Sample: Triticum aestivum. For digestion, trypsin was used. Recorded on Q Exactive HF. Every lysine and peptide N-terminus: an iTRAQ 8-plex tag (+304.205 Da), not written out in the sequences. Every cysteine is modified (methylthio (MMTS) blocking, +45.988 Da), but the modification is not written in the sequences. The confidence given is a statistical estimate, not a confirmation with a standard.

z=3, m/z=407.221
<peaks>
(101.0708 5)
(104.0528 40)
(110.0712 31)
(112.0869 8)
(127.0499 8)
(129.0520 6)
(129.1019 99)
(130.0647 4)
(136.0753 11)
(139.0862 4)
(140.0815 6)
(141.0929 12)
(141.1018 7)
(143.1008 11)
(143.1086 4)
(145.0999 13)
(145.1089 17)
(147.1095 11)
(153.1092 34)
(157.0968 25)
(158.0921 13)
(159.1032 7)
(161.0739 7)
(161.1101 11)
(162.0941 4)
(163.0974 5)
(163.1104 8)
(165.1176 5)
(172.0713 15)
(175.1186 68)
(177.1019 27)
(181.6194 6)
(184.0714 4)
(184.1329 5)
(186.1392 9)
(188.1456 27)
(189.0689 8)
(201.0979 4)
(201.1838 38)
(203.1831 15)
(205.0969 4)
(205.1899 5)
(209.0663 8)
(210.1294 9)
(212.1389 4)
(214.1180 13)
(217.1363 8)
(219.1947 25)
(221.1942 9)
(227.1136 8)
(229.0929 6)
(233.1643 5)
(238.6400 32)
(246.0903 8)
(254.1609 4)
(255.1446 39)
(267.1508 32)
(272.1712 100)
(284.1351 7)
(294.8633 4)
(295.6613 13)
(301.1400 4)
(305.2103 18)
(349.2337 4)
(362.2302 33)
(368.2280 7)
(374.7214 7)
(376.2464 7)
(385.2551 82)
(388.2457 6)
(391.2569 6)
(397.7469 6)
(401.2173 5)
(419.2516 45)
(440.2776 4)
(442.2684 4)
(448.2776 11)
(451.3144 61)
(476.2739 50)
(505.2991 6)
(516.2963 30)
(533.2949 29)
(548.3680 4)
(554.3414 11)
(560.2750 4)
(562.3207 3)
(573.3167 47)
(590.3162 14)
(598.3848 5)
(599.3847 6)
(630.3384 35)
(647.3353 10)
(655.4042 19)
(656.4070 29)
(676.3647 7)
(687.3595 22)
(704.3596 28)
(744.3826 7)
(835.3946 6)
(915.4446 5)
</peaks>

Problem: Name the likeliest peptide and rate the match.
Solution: GGGGGGGMLPR [99%]

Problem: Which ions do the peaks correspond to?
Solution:
- y1+, 175.1186
- y2+, 272.1712
- y3+, 385.2551
- y4+, 516.2963
- y5+, 573.3167
- y6+, 630.3384
- y7+, 687.3595
- y8+, 744.3826
- b1+, 362.2302
- b2+, 419.2516
- b3+, 476.2739
- b4+, 533.2949
- b5+, 590.3162
- b6+, 647.3353
- b7+, 704.3596
- b8+, 835.3946
- y1-NH3+, 158.0921
- y2-H2O+, 254.1609
- y2-NH3+, 255.1446
- y3-NH3+, 368.2280
- a2+, 391.2569
- a3+, 448.2776
- a4+, 505.2991
- a5+, 562.3207
- a7+, 676.3647
- precursor-H2O+++, 401.2173
- GM-CO internal, 161.0739
- GGG internal, 172.0713
- GM internal, 189.0689
- GGGG internal, 229.0929
- GGM internal, 246.0903
- imm M, 104.0528
- imm R-NH3, 112.0869
- tag ion, 305.2103